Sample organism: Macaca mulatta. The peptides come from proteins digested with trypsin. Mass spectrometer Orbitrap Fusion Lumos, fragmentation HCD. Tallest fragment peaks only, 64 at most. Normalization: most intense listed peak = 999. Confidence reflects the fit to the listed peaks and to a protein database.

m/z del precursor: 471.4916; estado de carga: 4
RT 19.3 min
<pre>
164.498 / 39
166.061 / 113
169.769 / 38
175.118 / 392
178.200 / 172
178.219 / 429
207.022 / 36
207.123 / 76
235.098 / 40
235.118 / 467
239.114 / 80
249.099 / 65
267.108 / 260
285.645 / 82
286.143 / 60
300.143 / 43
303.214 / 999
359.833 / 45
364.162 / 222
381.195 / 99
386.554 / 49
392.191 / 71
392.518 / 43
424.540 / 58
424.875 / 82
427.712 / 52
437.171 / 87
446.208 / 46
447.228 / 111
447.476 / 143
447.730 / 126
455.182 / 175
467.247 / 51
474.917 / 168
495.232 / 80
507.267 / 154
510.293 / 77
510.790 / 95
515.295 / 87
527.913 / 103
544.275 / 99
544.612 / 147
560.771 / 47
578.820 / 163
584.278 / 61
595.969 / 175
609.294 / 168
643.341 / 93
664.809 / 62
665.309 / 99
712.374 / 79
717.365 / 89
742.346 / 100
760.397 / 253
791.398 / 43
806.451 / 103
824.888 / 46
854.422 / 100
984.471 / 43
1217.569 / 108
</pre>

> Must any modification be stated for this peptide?
No.

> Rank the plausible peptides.
1) PHEPHEHGRPPPPDKR	99%

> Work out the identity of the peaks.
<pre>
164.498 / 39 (unknown)
166.061 / 113 (unknown)
169.769 / 38 (unknown)
175.118 / 392 (y1)
178.200 / 172 (unknown)
178.219 / 429 (unknown)
207.022 / 36 (unknown)
207.123 / 76 (a2)
235.098 / 40 (unknown)
235.118 / 467 (b2)
239.114 / 80 (int(HE-CO))
249.099 / 65 (int(HE-H2O))
267.108 / 260 (int(HE))
285.645 / 82 (unknown)
286.143 / 60 (unknown)
300.143 / 43 (unknown)
303.214 / 999 (y2)
359.833 / 45 (b9^3)
364.162 / 222 (b3)
381.195 / 99 (unknown)
386.554 / 49 (unknown)
392.191 / 71 (b10^3)
392.518 / 43 (unknown)
424.540 / 58 (b11^3)
424.875 / 82 (b11^3 M+1)
427.712 / 52 (unknown)
437.171 / 87 (unknown)
446.208 / 46 (unknown)
447.228 / 111 (y15^4)
447.476 / 143 (y15^4 M+1)
447.730 / 126 (y15^4 M+2)
455.182 / 175 (unknown)
467.247 / 51 (unknown)
474.917 / 168 (y12^3)
495.232 / 80 (unknown)
507.267 / 154 (y13^3)
510.293 / 77 (y9^2)
510.790 / 95 (y9^2 M+1)
515.295 / 87 (y4)
527.913 / 103 (unknown)
544.275 / 99 (unknown)
544.612 / 147 (unknown)
560.771 / 47 (unknown)
578.820 / 163 (y10^2)
584.278 / 61 (unknown)
595.969 / 175 (y15^3)
609.294 / 168 (unknown)
643.341 / 93 (y11^2)
664.809 / 62 (unknown)
665.309 / 99 (unknown)
712.374 / 79 (unknown)
717.365 / 89 (unknown)
742.346 / 100 (unknown)
760.397 / 253 (y13^2)
791.398 / 43 (unknown)
806.451 / 103 (y7)
824.888 / 46 (unknown)
854.422 / 100 (unknown)
984.471 / 43 (unknown)
1217.569 / 108 (unknown)
</pre>